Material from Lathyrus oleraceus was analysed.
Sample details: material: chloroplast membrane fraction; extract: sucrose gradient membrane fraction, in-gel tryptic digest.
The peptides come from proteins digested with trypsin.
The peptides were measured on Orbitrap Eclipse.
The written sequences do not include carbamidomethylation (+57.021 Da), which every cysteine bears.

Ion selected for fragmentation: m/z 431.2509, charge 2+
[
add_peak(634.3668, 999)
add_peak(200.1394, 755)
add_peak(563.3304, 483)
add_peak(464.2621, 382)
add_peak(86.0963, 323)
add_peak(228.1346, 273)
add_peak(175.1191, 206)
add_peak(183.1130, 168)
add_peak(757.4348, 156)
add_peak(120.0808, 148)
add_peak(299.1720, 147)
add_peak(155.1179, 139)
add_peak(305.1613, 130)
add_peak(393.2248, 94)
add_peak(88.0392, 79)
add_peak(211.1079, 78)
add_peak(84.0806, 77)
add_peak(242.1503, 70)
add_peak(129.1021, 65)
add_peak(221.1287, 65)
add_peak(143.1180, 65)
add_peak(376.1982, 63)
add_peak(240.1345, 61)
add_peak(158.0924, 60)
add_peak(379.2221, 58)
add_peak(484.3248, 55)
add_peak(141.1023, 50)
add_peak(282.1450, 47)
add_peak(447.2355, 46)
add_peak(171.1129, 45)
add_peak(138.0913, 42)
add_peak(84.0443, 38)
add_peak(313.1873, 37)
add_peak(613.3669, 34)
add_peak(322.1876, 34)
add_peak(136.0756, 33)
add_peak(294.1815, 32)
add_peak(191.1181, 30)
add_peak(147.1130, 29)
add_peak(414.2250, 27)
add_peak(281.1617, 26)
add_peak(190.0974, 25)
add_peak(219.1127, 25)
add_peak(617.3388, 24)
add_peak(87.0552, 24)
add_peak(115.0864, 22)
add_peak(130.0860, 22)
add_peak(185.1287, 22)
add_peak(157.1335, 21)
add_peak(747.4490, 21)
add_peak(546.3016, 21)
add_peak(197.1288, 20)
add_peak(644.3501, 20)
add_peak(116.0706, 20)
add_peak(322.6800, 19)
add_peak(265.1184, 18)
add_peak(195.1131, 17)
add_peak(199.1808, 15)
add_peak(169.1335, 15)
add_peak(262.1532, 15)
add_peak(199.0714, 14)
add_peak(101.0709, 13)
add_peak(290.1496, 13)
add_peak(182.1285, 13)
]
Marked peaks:
- 175.1191: y1
- 322.1876: y2
- 393.2248: y3
- 464.2621: y4
- 563.3304: y5
- 634.3668: y6
- 747.4490: y7
- 228.1346: b2
- 299.1720: b3
- 158.0924: y1-NH3
- 305.1613: y2-NH3
- 376.1982: y3-NH3
- 447.2355: y4-NH3
- 546.3016: y5-NH3
- 617.3388: y6-NH3
- 211.1079: b2-NH3
- 281.1617: b3-H2O
- 282.1450: b3-NH3
- 87.0552: a1
- 200.1394: a2
- 143.1180: int. AV-CO
- 157.1335: int. LA-CO
- 171.1129: int. AV
- 185.1287: int. LA
- 191.1181: int. AF-CO
- 219.1127: int. AF
- 242.1503: int. AVA
- 290.1496: int. AAF
- 313.1873: int. AVAA
- 86.0963: L/I immonium
- 120.0808: F immonium
ID: NLAVAAFR (prob. 0.99)
Modified residues: none | Calculated monoisotopic mass: 860.4868 Da | Matched intensity: 76% | Bond coverage: 7 of 7 | Neutral mass: 860.487 Da | Stretches of unproven order: none